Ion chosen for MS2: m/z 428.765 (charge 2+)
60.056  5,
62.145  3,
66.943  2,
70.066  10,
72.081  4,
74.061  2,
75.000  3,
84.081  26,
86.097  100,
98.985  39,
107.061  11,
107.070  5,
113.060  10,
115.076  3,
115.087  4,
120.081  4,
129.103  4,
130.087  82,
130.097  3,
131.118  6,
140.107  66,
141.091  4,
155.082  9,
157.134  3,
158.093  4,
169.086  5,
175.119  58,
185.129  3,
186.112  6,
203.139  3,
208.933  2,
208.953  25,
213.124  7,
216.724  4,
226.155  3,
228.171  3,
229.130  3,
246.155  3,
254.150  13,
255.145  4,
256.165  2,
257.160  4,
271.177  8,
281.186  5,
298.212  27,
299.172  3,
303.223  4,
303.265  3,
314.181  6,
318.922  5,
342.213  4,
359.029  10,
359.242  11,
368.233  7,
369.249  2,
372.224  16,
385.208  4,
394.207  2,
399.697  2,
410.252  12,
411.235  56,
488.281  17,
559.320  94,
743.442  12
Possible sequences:
1. LK(+56.03)AELAR - tentative
2. LK(+56.03)AEIAR - tentative
Mass alone cannot separate the I and L versions.
Precursor neutral mass: 855.515 Da
Peak assignments, taking the likeliest candidate: 86.097 immonium L/I; 157.134 int LA-CO; 158.093 y1-NH3; 175.119 y1; 185.129 int LA; 228.171 int K(+56.03)A-CO; 229.130 y2-NH3; 246.155 y2; 256.165 int K(+56.03)A; 281.186 b2-NH3; 298.212 b2; 342.213 y3-NH3; 359.242 y3; 369.249 b3; 372.224 y6²⁺; 385.208 int K(+56.03)AE; 488.281 y4; 559.320 y5; 743.442 y6

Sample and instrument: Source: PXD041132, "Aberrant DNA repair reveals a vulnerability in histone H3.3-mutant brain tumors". The specimen is from Homo sapiens. Peptides were produced with trypsin as the protease. Run on Q Exactive HF, fragmented with HCD.